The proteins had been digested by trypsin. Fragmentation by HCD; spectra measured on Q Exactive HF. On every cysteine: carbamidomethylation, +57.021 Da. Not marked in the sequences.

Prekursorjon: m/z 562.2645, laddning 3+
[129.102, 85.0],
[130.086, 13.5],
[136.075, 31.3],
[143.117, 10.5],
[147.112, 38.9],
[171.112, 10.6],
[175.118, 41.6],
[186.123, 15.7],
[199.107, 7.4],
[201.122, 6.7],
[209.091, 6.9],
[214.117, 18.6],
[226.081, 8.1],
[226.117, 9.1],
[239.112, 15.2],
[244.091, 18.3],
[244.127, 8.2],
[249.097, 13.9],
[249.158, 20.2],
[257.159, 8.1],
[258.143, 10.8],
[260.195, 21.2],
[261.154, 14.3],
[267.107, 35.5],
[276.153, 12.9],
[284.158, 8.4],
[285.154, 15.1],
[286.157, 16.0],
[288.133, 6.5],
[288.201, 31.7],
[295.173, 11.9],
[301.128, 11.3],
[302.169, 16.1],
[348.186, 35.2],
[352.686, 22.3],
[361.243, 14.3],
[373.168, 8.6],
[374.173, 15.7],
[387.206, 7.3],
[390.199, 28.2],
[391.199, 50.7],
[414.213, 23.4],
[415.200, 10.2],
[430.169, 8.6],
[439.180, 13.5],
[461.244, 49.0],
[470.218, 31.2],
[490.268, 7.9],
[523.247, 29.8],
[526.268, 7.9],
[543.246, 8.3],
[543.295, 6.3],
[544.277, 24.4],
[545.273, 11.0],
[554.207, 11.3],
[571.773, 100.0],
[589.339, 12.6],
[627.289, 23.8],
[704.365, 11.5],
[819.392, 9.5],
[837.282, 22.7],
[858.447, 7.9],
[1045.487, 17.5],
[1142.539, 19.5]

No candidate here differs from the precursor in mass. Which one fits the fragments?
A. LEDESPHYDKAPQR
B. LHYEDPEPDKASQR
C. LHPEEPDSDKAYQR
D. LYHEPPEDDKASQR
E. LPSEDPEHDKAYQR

Chosen: D (LYHEPPEDDKASQR).

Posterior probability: 99%
Peaks accounted for: 175.118 [y1], 461.244 [y4], 589.339 [y5], 295.173 [y5++], 704.365 [y6], 352.686 [y6++], 819.392 [y7], 1045.487 [y9], 523.247 [y9++], 1142.539 [y10], 571.773 [y10++], 470.218 [y12+++], 414.213 [b3], 627.289 [y11-H2O++], 249.158 [a2], 430.169 [internal-YHE], 439.180 [internal-PPED], 554.207 [internal-PPEDD], 136.075 [imm. Y]